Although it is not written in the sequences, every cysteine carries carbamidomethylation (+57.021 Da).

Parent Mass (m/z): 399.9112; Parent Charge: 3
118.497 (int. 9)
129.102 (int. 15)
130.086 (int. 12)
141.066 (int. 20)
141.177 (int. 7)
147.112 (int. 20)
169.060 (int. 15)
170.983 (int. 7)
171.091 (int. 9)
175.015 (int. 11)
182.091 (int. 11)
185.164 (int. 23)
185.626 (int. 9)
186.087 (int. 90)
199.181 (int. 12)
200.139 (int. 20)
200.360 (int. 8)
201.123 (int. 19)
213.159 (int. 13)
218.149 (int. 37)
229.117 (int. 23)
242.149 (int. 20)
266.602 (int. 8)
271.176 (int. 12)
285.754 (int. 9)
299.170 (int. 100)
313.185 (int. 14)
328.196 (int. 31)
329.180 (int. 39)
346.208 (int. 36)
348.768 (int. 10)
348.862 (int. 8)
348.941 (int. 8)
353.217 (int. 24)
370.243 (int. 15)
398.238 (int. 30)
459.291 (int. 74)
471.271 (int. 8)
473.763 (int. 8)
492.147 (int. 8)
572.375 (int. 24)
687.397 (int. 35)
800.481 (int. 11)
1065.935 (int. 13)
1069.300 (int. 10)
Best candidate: ANLVLDLLQAK - 0.99
Formula: C54H96N14O16; Calculated monoisotopic mass: 1196.7129 Da; Precursor error: -0.9 ppm; Matched intensity: 77%; Bond coverage: 9 of 10; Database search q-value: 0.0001; Source protein: Cyanate hydratase (CYN, A0A176VHU2); Residues: 7-17; Species: Marchantia polymorpha; Observed mass: 1196.712 Da; Residues whose order the peaks leave open: A1-N2
Peak labels:
ion	m/z
y1-H2O	129.102
y1-NH3	130.086
y1	147.112
b2-NH3	169.060
int. LV-CO	185.164
b2	186.087
y2-H2O	200.139
y2-NH3	201.123
int. LV	213.159
y2	218.149
int. LD	229.117
int. LQ	242.149
a3	271.176
b3	299.170
int. LQA	313.185
y3-H2O	328.196
y3-NH3	329.180
y3	346.208
a4	370.243
b4	398.238
y4	459.291
y5	572.375
y6	687.397
y7	800.481

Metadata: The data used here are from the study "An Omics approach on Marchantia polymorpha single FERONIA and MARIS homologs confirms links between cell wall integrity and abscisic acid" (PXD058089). The sample material stems from Marchantia polymorpha. Recorded for this sample: run type: fraction series; material: thallus with rhizoids; pooled conditions: Tak-1, Tak-2, Mpfer-1, Mpmri-1; extract: strong cation exchange fractionation; fraction: SCX fraction 8. Digestion enzyme: trypsin. MS2 spectra: HCD, acquired on Q Exactive Plus.